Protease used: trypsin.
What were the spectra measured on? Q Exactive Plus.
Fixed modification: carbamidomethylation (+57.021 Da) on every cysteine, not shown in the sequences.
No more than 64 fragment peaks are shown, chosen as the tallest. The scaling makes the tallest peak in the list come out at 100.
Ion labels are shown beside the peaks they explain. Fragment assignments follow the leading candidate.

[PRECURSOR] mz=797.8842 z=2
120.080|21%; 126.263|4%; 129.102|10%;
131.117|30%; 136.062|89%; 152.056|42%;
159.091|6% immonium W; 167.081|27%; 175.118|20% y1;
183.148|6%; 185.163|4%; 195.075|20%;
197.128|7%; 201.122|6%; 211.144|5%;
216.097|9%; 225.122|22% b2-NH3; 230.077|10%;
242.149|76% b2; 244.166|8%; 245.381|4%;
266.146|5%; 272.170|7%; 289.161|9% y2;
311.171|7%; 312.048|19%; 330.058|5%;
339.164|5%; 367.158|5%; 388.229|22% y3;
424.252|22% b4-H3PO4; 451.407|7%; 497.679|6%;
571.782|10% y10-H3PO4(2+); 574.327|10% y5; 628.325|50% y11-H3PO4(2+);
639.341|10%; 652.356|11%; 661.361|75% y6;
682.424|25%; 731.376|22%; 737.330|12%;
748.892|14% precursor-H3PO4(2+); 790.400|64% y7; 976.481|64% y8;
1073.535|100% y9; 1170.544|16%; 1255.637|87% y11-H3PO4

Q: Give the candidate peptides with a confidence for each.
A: LQLS(ph)PWESSVVNR (very strong, 99%)

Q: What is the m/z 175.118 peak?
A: The m/z 175.118 peak is y1, meaning the last residue (R), charge 1+.

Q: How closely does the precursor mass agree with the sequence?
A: A theoretical m/z of 797.8849 puts the error at -0.9 ppm.

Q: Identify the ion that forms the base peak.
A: The ion at m/z 1073.535 is y9, corresponding to the last 9 residues (PWESSVVNR), charge 1+.